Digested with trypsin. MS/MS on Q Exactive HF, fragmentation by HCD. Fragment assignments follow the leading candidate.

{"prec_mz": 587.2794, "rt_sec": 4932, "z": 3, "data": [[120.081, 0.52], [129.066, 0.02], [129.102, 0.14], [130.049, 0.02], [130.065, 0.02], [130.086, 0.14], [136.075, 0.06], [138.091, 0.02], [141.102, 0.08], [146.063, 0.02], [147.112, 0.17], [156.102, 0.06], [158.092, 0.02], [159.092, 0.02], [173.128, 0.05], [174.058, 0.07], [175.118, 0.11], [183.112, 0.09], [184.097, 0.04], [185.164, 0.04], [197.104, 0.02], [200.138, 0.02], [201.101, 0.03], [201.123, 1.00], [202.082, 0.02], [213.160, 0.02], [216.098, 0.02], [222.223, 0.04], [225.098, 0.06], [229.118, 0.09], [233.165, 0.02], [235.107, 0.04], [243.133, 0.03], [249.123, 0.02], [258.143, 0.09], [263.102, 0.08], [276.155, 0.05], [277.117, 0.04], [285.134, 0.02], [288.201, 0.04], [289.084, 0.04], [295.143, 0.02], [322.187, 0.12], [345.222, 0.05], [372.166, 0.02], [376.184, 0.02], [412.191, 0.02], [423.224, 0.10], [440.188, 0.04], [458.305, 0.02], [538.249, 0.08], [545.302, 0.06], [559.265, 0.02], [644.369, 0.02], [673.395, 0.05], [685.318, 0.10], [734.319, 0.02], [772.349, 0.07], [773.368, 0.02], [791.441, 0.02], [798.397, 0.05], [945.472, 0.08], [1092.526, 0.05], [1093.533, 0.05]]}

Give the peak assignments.
120.081	immonium F
129.102	y1-H2O
130.086	y1-NH3
147.112	y1
197.104	SH-CO internal
201.123	a2
202.082	NS internal
216.098	TN internal
225.098	SH internal
229.118	b2
235.107	FD-CO internal
249.123	FE-CO internal
258.143	y2-H2O
263.102	FD internal
276.155	y2
277.117	FE internal
285.134	HF internal
295.143	FF internal
372.166	SHF internal
376.184	LFD internal
423.224	y3
440.188	TNSH internal
538.249	y4
685.318	y5
798.397	y6
945.472	y7
1092.526	y8
1093.533	y8 isotope

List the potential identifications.
DLTNSHFFLFDFEK, probability 99%

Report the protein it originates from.
Ribosomal RNA-processing protein 8 (Rrp8, Q9DB85), residues 419 to 432.

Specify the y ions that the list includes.
y1, y2, y3, y4, y5, y6, y7 and y8.